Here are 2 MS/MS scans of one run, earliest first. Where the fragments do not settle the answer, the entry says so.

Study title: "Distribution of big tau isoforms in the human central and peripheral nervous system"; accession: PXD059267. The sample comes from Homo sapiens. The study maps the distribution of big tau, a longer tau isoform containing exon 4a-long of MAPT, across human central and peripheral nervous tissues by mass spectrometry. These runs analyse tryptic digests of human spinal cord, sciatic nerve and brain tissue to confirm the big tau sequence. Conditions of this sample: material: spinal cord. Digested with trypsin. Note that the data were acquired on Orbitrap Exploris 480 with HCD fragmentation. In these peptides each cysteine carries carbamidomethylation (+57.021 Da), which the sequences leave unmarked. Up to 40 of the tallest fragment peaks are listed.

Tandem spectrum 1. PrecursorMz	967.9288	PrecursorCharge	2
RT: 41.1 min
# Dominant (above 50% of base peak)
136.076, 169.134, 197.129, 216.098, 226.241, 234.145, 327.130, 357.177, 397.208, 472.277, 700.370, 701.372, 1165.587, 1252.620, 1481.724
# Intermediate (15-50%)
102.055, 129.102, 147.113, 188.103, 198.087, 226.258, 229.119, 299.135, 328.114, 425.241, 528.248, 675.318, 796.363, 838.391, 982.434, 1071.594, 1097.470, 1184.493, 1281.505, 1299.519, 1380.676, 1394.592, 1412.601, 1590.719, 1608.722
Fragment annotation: {"y1": 147.11, "y2": 234.15, "y3": 397.21, "y4": 528.25, "y5": 675.32, "y8": 982.43, "y10": 1184.49, "y11": 1281.51, "y12": 1394.59, "y14": 1590.72, "b2": 216.10, "b8": 838.39, "b11": 1097.47, "y1-H2O": 129.10, "b2-H2O": 198.09, "b3-H2O": 327.13, "b3-NH3": 328.11, "a2": 188.10, "internal PV-CO": 169.13, "internal PV": 197.13, "immonium E": 102.06, "immonium Y": 136.08}
Potential peptides:
1) NTEPVLD(-h2o)SDGSYFMYSK	low, 50%
2) NTE(-h2o)PVLDSDGSYFMYSK	very low, 35%

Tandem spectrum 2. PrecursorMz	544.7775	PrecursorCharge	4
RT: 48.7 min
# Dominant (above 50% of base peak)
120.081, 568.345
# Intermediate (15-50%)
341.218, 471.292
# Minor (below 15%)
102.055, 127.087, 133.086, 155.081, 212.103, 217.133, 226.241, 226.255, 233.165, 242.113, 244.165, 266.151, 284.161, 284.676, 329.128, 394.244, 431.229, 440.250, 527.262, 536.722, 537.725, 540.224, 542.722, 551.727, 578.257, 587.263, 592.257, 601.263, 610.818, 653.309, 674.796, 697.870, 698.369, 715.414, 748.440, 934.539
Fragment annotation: {"y4": 471.29, "y5": 568.35, "y5²⁺": 284.68, "y6": 715.41, "b3": 329.13, "b5": 540.22, "b6": 653.31, "internal GP-CO": 127.09, "internal GP": 155.08, "internal PN": 212.10, "internal GPS": 242.11, "internal PAP": 266.15, "internal PSV": 284.16, "internal PSVF": 431.23, "immonium F": 120.08}
Potential peptides:
1) CPAPNLEGGPSVFIFPPNIK with a sodium ion in place of a proton (+21.982 Da); the site is not settled	low, 40%